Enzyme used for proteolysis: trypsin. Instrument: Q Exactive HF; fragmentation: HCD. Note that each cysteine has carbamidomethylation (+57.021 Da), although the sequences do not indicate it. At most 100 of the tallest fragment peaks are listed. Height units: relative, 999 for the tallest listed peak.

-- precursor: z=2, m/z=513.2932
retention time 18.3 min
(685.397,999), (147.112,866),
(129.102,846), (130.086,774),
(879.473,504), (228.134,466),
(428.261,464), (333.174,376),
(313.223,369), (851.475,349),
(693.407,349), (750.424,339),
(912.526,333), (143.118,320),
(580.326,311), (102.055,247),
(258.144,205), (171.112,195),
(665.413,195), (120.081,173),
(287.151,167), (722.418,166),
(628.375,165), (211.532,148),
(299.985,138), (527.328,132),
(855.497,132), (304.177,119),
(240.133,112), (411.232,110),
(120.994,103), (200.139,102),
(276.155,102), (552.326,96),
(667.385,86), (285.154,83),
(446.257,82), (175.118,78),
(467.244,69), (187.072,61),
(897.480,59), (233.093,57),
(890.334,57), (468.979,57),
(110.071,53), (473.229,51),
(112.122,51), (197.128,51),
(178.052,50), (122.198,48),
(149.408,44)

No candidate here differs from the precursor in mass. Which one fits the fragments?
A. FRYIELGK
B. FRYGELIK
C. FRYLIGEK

The answer is C. Number of matched b and y ions: 7 for A, 5 for B and 11 for C.

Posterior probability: 99%
What each peak is:
147.112,y1
129.102,y1-H2O
130.086,y1-NH3
879.473,b7
333.174,y3
851.475,a7
693.407,b5
750.424,b6
580.326,b4
102.055,imm. E
258.144,y2-H2O
665.413,a5
120.081,imm. F
287.151,b2-NH3
722.418,y6
304.177,b2
276.155,y2
552.326,a4
446.257,y4
467.244,b3